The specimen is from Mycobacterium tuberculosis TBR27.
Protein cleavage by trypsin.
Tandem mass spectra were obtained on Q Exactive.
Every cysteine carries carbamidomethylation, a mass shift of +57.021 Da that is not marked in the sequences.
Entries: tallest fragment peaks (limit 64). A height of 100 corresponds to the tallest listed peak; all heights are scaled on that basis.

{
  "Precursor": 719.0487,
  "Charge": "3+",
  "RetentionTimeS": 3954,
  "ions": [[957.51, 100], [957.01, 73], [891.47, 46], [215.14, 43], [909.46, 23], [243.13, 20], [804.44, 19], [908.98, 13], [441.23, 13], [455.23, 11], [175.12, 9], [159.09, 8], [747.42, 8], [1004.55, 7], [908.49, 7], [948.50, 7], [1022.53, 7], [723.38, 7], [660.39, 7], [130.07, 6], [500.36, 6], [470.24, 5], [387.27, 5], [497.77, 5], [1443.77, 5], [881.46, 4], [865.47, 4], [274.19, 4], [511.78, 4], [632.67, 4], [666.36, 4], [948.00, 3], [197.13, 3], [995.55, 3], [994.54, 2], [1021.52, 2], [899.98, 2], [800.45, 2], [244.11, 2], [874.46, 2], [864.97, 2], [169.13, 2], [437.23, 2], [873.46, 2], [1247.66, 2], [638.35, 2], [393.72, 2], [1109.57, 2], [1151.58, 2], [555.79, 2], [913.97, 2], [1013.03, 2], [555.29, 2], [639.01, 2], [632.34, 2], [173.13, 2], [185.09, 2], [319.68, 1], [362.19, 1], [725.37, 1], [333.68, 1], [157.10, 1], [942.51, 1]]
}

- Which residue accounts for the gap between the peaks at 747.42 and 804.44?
  Taking the difference yields 57.02, in agreement with glycine (G), residue mass 57.02.

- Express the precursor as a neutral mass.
  Evaluating 3 × (m/z − 1.00728) gives 2154.124 Da.

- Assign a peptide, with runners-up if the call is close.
  LEPSERPVGWLSGSCLLVR, probability 0.99

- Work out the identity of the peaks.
  int. VG 157.10, imm W 159.09, int. PV-CO 169.13, y1 175.12, int. PS 185.09, int. PV 197.13, a2 215.14, b2 243.13, int. GW 244.11, y2 274.19, y3 387.27, y7-H2O^2 393.72, y8-H2O^2 437.23, int. PSER 470.24, y4 500.36, y5 660.39, int. PSERPV 666.36, y6 747.42, y14^2 800.45, y7 804.44, y15^2 864.97, y8-H2O 873.46, y8-H2O iso1 874.46, y8 891.47, b8 908.49, y17-H2O^2 948.00, y17-H2O^2 iso1 948.50, y17^2 957.01, y17^2 iso1 957.51, y9 1004.55, y18^2 1021.52, b10 1151.58, y11 1247.66, y13 1443.77

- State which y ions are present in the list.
  y1, y2, y3, y4, y5, y6, y7, y8, y9, y11, y13, y14, y15, y17 and y18.

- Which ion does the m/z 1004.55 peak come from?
  m/z 1004.55 represents y9, namely the last 9 residues (LSGSCLLVR), charge 1+.